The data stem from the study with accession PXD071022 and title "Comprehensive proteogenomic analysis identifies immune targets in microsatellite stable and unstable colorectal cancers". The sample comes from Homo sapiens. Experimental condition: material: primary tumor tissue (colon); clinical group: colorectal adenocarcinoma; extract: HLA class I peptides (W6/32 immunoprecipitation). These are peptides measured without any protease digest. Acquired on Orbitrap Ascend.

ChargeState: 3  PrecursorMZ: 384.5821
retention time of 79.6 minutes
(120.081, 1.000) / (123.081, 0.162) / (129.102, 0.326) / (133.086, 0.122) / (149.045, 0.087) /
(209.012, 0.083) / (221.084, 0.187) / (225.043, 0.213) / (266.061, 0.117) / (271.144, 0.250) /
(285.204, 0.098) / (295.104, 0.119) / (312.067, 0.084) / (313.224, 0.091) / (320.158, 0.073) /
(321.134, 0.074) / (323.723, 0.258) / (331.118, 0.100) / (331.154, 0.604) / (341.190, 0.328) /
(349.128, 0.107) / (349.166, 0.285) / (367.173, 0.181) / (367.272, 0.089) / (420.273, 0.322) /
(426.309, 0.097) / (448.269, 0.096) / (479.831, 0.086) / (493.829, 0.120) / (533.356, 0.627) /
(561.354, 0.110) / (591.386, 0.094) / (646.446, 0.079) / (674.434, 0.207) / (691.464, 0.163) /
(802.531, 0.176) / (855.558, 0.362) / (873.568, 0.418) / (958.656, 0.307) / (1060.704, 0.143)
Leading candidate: RKYLLKALF
Est. probability: 99%
Not ruled out: none close
Formula: C57H94N14O11
Error: +1.6 ppm
Backbone bonds with an ion: 7 of 8
Organism: Homo sapiens
Measured neutral mass: 1150.724 Da
Ion assignments: {"Imm-F": 120.081, "b2": 285.204, "internal LKA": 313.224, "a3": 420.273, "internal LLKA": 426.309, "b3": 448.269, "b8^2": 493.829, "a4": 533.356, "b4": 561.354, "y5": 591.386, "b5": 674.434, "b6": 802.531, "b7-H2O": 855.558, "b7": 873.568}